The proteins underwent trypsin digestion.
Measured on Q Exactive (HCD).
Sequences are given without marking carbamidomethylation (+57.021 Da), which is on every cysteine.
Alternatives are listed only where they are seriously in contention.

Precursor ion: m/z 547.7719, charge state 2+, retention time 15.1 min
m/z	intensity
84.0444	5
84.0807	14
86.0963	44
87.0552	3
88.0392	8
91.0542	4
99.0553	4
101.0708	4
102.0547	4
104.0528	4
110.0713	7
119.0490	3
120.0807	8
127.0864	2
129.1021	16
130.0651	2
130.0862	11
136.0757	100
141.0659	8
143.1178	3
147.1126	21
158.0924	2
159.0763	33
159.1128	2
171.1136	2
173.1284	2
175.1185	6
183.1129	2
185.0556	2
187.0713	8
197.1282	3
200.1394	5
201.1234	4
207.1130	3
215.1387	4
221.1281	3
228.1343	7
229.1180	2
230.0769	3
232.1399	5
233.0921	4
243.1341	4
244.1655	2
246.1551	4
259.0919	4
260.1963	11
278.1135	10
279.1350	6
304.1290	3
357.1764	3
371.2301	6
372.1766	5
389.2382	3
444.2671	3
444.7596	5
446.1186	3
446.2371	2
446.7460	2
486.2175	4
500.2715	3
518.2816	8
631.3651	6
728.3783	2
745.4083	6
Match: DAYNIEELK, 99%
Modified residues: none
Theoretical neutral mass: 1093.5292 Da
Mass error: +0.1 ppm
Intensity explained: 74%
Backbone bonds with an ion: 7 of 8
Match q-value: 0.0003
What each peak is:
84.0444	5	Imm-E-H2O
84.0807	14	Imm-K-NH3
86.0963	44	Imm-L/I
87.0552	3	Imm-N
88.0392	8	a1
91.0542	4	?
99.0553	4	?
101.0708	4	?
102.0547	4	Imm-E
104.0528	4	?
110.0713	7	?
119.0490	3	?
120.0807	8	?
127.0864	2	?
129.1021	16	y1-H2O
130.0651	2	?
130.0862	11	y1-NH3
136.0757	100	Imm-Y
141.0659	8	?
143.1178	3	?
147.1126	21	y1
158.0924	2	?
159.0763	33	a2
159.1128	2	?
171.1136	2	?
173.1284	2	?
175.1185	6	?
183.1129	2	?
185.0556	2	?
187.0713	8	b2
197.1282	3	?
200.1394	5	NI-CO internal
201.1234	4	?
207.1130	3	?
215.1387	4	IE-CO internal
221.1281	3	?
228.1343	7	NI internal
229.1180	2	?
230.0769	3	?
232.1399	5	?
233.0921	4	?
243.1341	4	IE internal
244.1655	2	?
246.1551	4	?
259.0919	4	EE internal
260.1963	11	y2
278.1135	10	YN internal
279.1350	6	?
304.1290	3	?
357.1764	3	NIE internal
371.2301	6	y3-H2O
372.1766	5	IEE internal
389.2382	3	y3
444.2671	3	?
444.7596	5	?
446.1186	3	?
446.2371	2	?
446.7460	2	?
486.2175	4	NIEE internal
500.2715	3	y4-H2O
518.2816	8	y4
631.3651	6	y5
728.3783	2	y6-NH3
745.4083	6	y6